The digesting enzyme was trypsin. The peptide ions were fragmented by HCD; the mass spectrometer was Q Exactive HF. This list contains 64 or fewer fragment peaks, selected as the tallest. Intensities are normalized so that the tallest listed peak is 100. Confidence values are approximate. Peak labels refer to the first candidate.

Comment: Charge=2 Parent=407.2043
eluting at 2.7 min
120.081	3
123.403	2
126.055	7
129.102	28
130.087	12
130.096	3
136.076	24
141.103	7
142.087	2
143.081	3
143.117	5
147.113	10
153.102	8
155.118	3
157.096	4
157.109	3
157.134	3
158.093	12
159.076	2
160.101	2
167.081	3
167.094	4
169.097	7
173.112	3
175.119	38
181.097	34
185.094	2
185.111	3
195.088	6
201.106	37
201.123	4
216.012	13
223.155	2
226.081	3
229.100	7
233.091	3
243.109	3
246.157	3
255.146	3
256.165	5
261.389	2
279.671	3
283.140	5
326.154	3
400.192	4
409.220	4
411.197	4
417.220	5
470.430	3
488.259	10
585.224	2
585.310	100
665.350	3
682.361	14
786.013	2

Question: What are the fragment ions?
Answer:
y1: 175.12
y3: 417.22
y4: 488.26
y5: 585.31
y6: 682.36
b2: 229.10
b3: 326.15
y1-H2O: 157.11
y1-NH3: 158.09
y3-NH3: 400.19
a2: 201.11
int. PA-CO: 141.10
int. PA: 169.10
int. NQ: 243.11
int. PAN: 283.14
int. PANQ: 411.20

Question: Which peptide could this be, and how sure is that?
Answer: MPPANQR
Assignment confidence: good
Competing matches: n/a

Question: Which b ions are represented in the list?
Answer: b2 and b3.

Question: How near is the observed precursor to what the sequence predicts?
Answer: A theoretical m/z of 407.2054 puts the error at -2.8 ppm.

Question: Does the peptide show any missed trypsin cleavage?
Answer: No site was missed.